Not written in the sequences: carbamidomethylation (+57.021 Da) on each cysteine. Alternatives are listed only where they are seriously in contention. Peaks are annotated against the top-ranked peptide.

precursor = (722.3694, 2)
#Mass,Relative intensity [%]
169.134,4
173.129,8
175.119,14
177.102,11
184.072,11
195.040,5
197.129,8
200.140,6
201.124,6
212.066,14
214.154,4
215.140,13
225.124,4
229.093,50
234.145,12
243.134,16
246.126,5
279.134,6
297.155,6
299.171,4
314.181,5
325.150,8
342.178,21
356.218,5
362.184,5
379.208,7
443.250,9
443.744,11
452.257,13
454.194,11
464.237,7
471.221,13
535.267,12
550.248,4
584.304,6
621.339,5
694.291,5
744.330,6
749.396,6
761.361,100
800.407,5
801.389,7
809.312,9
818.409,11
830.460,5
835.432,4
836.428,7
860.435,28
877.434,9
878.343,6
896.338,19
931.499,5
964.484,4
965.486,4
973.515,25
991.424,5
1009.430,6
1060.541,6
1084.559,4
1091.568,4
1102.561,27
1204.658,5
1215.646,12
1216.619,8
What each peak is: 175.119 is y1 +R; 535.267 is y4 +SLC; 761.361 is y6 +PE; 860.435 is y7 +V; 973.515 is y8 +L; 1102.561 is y9 +E; 1215.646 is y10 +L; 229.093 is b2 +NN; 342.178 is b3 +L; 471.221 is b4 +E; 584.304 is b5 +L; 744.330 is y6-NH3; 212.066 is b2-NH3; 325.150 is b3-NH3; 454.194 is b4-NH3; 1091.568 is b10-H2O; 314.181 is a3; 169.134 is int VP-CO; 173.129 is int SL-CO; 197.129 is int VP; 201.124 is int SL; 215.140 is int LE-CO; 225.124 is int LE-H2O; 243.134 is int LE; 356.218 is int LEL
Match: NNLELVPESLCR
Certainty: 0.99
Protein's organism: Homo sapiens; Measured neutral mass: 1442.724 Da; Termini: one end was not made by the enzyme; Stretches of unproven order: P7-E8, S9-C11

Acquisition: The sample was sourced from Homo sapiens. Experimental condition: strain: HEK293T; material: cells; genotype: overexpression of GFP-USF2; treatment: GFP-Trap pull-down (bait GFP-USF2); extract: GFP-Trap eluate. Protease for the digest: trypsin. Instrument = Orbitrap Exploris 240; fragmentation = HCD.